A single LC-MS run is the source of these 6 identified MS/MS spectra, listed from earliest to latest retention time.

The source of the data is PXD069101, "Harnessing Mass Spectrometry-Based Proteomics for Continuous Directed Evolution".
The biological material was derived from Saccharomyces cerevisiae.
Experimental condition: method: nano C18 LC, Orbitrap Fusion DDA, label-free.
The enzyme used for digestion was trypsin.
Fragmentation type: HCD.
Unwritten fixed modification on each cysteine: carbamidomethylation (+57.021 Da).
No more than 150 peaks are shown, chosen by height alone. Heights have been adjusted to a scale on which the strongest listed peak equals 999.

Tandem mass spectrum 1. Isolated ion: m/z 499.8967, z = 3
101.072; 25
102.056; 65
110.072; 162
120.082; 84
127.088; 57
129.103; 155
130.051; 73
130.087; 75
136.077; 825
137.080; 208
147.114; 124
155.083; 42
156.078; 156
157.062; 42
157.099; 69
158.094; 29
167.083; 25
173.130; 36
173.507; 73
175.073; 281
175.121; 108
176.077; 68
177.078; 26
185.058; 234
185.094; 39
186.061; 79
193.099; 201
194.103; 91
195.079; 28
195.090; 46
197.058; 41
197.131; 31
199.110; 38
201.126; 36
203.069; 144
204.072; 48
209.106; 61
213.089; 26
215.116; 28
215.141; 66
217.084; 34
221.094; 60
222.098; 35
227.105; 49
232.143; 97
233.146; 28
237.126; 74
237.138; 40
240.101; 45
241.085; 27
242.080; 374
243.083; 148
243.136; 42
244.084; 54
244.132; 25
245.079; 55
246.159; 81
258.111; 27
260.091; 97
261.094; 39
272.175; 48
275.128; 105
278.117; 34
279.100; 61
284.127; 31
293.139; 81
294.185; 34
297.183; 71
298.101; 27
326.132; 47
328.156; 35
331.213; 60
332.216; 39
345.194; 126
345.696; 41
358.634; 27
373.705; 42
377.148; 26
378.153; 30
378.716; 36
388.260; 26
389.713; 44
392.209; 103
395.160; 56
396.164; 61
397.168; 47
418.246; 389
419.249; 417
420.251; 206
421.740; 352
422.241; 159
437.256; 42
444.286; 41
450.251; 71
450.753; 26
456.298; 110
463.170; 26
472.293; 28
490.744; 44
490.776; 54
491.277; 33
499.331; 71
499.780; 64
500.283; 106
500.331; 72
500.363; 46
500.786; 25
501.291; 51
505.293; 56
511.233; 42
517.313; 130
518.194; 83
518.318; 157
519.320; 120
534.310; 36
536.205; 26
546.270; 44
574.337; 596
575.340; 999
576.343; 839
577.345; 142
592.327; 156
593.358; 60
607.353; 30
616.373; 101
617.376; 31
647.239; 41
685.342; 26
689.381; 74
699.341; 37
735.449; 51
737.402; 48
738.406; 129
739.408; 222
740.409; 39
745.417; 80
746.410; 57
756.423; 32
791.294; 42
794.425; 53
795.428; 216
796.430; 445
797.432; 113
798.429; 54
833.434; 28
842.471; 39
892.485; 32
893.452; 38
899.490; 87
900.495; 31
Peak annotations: a1 101.072, immonium E 102.056, immonium H 110.072, immonium Y 136.077, immonium Y isotope 137.080, y1 156.078, b2-H2O 240.101, b2-NH3 241.085, b2 258.111, y2-H2O 275.128, y2 293.139, y6++ 345.194, y6++ isotope 345.696, y7++ 373.705, y3 392.209, y4 505.293, b4-H2O 518.194, b4 536.205, y5 592.327, b5-H2O 647.239, y6 689.381, y7 746.410, b7-H2O 791.294, y8 833.434
Match: QEYDESGPSIVHH (firm)
Mass error: +10.1 ppm | Explained intensity: 17% | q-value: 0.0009 | Peptide ends: one end was not made by the enzyme | Residues the ladder does not order: Q1-E2, Y3-D4

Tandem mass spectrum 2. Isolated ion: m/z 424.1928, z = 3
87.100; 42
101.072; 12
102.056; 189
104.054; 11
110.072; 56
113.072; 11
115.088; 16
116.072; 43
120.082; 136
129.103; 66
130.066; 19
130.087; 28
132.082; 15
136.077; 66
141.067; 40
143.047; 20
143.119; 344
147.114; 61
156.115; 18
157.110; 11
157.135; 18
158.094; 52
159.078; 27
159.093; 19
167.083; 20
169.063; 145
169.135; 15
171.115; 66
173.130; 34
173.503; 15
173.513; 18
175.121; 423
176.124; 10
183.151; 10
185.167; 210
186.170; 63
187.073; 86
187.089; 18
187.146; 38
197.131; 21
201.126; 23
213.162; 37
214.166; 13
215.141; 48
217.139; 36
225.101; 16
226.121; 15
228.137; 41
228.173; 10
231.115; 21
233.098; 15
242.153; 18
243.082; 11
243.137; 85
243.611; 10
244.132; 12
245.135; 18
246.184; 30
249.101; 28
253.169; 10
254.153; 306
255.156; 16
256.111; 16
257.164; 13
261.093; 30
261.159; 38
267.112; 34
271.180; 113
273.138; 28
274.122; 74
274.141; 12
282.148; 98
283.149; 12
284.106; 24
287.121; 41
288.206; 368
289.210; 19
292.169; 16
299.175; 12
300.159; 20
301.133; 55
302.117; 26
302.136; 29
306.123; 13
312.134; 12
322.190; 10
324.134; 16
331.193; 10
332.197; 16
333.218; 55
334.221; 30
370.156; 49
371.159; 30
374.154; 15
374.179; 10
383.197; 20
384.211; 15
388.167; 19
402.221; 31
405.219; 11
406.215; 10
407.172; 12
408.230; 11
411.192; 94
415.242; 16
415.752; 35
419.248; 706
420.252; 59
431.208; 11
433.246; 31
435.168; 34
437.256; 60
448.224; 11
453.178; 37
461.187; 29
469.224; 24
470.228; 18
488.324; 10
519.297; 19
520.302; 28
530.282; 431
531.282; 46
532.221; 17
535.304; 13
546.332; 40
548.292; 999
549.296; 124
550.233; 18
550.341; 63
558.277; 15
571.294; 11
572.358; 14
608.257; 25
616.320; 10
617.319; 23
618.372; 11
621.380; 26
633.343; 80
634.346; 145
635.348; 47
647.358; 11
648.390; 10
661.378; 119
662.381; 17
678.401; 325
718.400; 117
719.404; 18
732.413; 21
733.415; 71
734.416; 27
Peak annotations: a1 102.056, immonium M 104.054, immonium H 110.072, immonium F 120.082, b2-H2O 249.101, b2 267.112, y2 287.121, b3-H2O 306.123, b3 324.134, y3 374.154, b4-H2O 435.168, b4 453.178, y4 461.187, b5-H2O 532.221, b5 550.233, y5 608.257
Match: EHGEPLFSSHM (good)
Mass error: +9.2 ppm | Explained intensity: 8% | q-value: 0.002 | Peptide ends: one end was not made by the enzyme | Residues the ladder does not order: E1-H2, H10-M11

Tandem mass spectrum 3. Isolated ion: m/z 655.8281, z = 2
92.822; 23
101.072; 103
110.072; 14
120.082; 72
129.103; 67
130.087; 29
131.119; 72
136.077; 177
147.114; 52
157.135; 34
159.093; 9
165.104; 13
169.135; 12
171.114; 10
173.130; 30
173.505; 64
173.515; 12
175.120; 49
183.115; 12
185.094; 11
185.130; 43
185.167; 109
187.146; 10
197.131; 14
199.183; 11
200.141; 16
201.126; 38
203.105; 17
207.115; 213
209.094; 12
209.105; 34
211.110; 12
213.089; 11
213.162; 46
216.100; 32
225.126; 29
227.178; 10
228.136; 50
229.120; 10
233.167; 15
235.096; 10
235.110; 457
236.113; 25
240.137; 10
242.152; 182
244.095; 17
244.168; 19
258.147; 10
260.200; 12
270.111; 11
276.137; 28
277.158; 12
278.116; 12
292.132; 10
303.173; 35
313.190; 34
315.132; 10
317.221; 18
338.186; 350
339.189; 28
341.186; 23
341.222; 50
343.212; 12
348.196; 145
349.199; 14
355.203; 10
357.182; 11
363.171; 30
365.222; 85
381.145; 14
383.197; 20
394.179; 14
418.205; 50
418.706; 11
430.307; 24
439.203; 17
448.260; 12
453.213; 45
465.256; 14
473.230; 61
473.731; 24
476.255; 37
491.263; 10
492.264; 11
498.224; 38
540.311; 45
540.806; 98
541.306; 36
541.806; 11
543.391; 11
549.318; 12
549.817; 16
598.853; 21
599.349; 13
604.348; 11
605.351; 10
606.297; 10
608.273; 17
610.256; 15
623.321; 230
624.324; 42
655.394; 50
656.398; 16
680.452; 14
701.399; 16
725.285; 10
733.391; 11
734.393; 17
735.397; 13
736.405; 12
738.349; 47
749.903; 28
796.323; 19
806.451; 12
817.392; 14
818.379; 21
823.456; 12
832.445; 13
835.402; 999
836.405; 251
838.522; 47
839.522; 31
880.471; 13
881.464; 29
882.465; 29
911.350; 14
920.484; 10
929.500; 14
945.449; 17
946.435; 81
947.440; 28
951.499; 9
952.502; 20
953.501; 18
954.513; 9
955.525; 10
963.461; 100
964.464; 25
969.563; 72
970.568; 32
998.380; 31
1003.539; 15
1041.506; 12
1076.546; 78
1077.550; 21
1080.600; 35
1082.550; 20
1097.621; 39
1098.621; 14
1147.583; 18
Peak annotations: immonium Q 101.072, immonium Y 136.077, int AL-CO 157.135, int GL 171.114, y1 175.120, int PD-CO 185.094, int AL 185.130, int LD-CO 201.126, a2 207.115, int PD 213.089, int LD 229.120, b2 235.110, b2 isotope 236.113, int LQ 242.152, int PDG 270.111, int ALQ 313.190, y2 338.186, y2 isotope 339.189, b3 348.196, b3 isotope 349.199, int PDGL 383.197, y7++ 418.205, y7++ isotope 418.706, a4 448.260, y3 453.213, y8-H2O++ 473.230, y8-H2O++ isotope 473.731, b4 476.255, int PDGLD 498.224, y5-NH3 606.297, y5 623.321, y5 isotope 624.324, y6 738.349, y7-H2O 817.392, y7-NH3 818.379, y7 835.402, y7 isotope 836.405, y8-H2O 945.449, y8-NH3 946.435, y8-NH3 isotope 947.440, y8 963.461, y8 isotope 964.464, y9 1076.546, y9 isotope 1077.550, y10 1147.583
Match: YALQPDGLDYR (firm)
Mass error: +8.7 ppm | Explained intensity: 63% | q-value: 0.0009 | Peptide ends: one end was not made by the enzyme | Residues the ladder does not order: G7-L8

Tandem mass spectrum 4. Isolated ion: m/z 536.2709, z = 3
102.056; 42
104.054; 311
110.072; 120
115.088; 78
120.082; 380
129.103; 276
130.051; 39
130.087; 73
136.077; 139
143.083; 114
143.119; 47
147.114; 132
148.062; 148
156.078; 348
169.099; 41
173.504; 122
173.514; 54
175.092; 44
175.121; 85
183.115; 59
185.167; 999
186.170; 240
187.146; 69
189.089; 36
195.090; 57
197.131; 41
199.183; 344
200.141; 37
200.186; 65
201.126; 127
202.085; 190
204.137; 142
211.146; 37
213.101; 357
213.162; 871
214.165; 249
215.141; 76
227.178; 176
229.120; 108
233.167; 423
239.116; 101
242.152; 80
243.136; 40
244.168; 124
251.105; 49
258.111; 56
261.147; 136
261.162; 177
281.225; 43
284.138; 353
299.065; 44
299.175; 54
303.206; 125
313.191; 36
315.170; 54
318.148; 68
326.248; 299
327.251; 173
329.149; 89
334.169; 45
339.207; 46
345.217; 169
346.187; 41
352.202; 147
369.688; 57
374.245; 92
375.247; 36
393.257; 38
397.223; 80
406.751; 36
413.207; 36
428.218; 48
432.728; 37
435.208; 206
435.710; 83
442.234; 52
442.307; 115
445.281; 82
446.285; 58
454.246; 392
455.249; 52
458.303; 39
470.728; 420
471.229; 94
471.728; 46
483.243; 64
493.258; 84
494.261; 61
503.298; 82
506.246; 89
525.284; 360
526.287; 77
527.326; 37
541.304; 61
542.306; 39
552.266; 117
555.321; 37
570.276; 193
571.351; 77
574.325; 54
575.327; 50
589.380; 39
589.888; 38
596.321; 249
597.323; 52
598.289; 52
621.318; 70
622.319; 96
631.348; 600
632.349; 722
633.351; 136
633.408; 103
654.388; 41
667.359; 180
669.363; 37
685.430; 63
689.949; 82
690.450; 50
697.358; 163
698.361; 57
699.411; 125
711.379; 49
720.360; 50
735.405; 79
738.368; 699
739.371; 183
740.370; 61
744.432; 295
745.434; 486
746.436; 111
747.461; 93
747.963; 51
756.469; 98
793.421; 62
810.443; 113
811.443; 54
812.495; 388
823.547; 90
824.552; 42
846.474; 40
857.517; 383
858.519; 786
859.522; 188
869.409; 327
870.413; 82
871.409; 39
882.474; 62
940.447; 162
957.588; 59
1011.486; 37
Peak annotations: immonium M 104.054, immonium H 110.072, y1 156.078, y2-H2O 195.090, y2 213.101, b2 239.116, int AGI 242.152, y3 284.138, int GIAG 299.175, int AAGI 313.191, b6++ 334.169, b3 352.202, b7++ 369.688, y4 397.223, b8++ 435.208, b8++ isotope 435.710, y5 454.246, a4 455.249, b9++ 470.728, b9++ isotope 471.229, b9++ 2nd isotope 471.728, b4 483.243, b10++ 506.246, y6 525.284, y6 isotope 526.287, b5-H2O 552.266, b5 570.276, y7 596.321, y7 isotope 597.323, y8 667.359, b7-H2O 720.360, b7 738.368, b7 isotope 739.371, b7 2nd isotope 740.370, b8 869.409, b8 isotope 870.413, b8 2nd isotope 871.409, b9 940.447, b10 1011.486
Match: THLMSPAMAAAAGIAGH (firm)
Mass error: +9.5 ppm | Explained intensity: 30% | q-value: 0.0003 | Peptide ends: one end was not made by the enzyme | Residues the ladder does not order: T1-H2

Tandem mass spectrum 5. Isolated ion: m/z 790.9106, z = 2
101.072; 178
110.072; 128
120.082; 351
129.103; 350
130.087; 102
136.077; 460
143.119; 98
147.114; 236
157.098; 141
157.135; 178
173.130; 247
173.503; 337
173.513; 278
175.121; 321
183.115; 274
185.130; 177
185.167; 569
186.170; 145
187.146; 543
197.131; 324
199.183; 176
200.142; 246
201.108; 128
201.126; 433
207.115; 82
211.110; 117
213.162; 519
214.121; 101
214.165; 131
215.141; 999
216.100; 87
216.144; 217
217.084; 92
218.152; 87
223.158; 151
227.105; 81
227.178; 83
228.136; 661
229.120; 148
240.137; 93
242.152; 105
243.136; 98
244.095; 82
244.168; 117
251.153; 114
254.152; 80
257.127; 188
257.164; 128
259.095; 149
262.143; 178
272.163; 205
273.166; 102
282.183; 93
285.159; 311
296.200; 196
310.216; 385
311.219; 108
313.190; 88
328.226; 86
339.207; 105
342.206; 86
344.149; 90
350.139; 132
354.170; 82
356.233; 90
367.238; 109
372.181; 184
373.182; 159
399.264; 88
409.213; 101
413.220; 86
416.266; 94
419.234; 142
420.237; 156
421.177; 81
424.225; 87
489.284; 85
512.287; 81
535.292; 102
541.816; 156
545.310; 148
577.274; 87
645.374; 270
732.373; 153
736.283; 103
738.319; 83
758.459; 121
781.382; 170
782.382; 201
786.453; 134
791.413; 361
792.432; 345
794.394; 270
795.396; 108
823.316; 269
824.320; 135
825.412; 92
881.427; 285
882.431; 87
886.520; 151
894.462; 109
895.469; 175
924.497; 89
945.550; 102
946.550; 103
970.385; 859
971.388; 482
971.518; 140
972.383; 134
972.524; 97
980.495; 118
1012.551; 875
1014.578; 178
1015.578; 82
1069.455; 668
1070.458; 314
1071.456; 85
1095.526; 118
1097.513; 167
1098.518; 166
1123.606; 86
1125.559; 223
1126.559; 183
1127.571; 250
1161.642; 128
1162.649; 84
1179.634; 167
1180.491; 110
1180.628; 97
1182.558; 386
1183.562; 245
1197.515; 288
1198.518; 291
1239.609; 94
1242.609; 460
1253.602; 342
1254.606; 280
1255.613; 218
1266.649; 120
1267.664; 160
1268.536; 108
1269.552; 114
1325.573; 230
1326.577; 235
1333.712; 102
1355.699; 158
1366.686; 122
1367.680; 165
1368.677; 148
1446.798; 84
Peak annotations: immonium H 110.072, a2 187.146, b2-H2O 197.131, b2 215.141, b2 isotope 216.144, b3-H2O 310.216, b3-H2O isotope 311.219, b3 328.226, b4 399.264, y7 794.394, y7 isotope 795.396, y8 881.427, y8 isotope 882.431, y9 980.495, y10 1095.526, y11 1182.558, y11 isotope 1183.562, y12 1253.602, y12 isotope 1254.606, y12 2nd isotope 1255.613, y13 1366.686, y13 isotope 1367.680, y13 2nd isotope 1368.677
Match: LTLASDVSPDHPVVM (firm)
Mass error: +9.5 ppm | Explained intensity: 20% | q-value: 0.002 | Peptide ends: one end was not made by the enzyme | Residues the ladder does not order: L1-T2, P9-M15

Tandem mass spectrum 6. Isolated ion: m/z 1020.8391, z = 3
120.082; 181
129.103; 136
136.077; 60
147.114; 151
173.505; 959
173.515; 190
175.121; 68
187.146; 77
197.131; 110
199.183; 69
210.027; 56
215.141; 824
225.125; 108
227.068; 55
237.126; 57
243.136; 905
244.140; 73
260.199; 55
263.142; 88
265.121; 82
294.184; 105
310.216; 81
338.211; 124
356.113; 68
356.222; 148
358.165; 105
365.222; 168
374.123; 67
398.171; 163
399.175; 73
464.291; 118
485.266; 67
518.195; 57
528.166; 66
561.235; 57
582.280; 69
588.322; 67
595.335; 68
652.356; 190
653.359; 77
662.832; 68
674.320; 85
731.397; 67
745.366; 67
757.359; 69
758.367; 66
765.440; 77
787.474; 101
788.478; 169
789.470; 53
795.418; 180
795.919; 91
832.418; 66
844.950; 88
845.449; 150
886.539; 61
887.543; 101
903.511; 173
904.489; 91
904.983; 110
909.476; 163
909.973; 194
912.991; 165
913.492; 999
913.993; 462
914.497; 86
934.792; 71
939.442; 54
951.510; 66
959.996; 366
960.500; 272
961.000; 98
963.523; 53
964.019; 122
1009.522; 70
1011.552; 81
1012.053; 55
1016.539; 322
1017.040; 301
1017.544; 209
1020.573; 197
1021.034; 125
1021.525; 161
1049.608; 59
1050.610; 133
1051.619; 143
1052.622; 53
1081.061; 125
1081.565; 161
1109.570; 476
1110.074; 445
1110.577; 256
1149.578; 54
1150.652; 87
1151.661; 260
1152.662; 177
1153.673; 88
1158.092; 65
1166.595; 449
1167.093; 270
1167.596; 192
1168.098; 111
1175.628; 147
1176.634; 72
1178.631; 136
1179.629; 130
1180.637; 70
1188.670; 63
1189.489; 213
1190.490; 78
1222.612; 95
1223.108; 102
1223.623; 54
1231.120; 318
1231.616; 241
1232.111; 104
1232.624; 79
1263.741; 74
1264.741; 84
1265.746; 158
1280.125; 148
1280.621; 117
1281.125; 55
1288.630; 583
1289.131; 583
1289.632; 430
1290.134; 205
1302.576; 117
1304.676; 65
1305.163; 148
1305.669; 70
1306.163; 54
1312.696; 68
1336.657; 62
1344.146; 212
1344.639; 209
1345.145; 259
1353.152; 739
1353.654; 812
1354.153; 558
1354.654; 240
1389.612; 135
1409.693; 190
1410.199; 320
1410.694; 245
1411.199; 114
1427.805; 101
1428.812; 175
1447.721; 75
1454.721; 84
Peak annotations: immonium F 120.082, y1-H2O 129.103, y1 147.114, a2 215.141, b2-H2O 225.125, b2 243.136, b2 isotope 244.140, y2 294.184, b3-H2O 338.211, int EDE-H2O 356.113, b3 356.222, int IED 358.165, y3 365.222, int EDE 374.123, y4 464.291, b4 485.266, b5-H2O 582.280, y12++ 588.322, y5 595.335, y6 652.356, y6 isotope 653.359, y7 765.440, y15++ 795.418, y15++ isotope 795.919, y16++ 844.950, y16++ isotope 845.449, y17++ 909.476, y17++ isotope 909.973, y18++ 959.996, y18++ isotope 960.500, y18++ 2nd isotope 961.000, y19++ 1016.539, y19++ isotope 1017.040, y19++ 2nd isotope 1017.544, y20++ 1081.061, y20++ isotope 1081.565, y21++ 1109.570, y21++ isotope 1110.074, y21++ 2nd isotope 1110.577, y22-NH3++ 1158.092, y22++ 1166.595, y22++ isotope 1167.093, y22++ 2nd isotope 1167.596, y22++ 3rd isotope 1168.098, y12 1175.628, y12 isotope 1176.634, y23-NH3++ 1222.612, y23-NH3++ isotope 1223.108, y23++ 1231.120, y23++ isotope 1231.616, y23++ 2nd isotope 1232.111, y24-NH3++ 1280.125, y24-NH3++ isotope 1280.621, y24-NH3++ 2nd isotope 1281.125, y24++ 1288.630, y24++ isotope 1289.131, y24++ 2nd isotope 1289.632, y24++ 3rd isotope 1290.134, y13 1304.676, y13 isotope 1305.669, y25-H2O++ 1344.146, y25-H2O++ isotope 1344.639, y25-H2O++ 2nd isotope 1345.145, y25++ 1353.152, y25++ isotope 1353.654, y25++ 2nd isotope 1354.153, y25++ 3rd isotope 1354.654, y26++ 1409.693, y26++ isotope 1410.199, y26++ 2nd isotope 1410.694, y26++ 3rd isotope 1411.199
Match: ELIEDENGELTEVEREPGANAIGMVAFK (firm)
Mass error: +6.4 ppm | Explained intensity: 62% | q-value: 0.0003 | Peptide ends: one end was not made by the enzyme | Residues the ladder does not order: E1-L2, E14-R15, P17-A21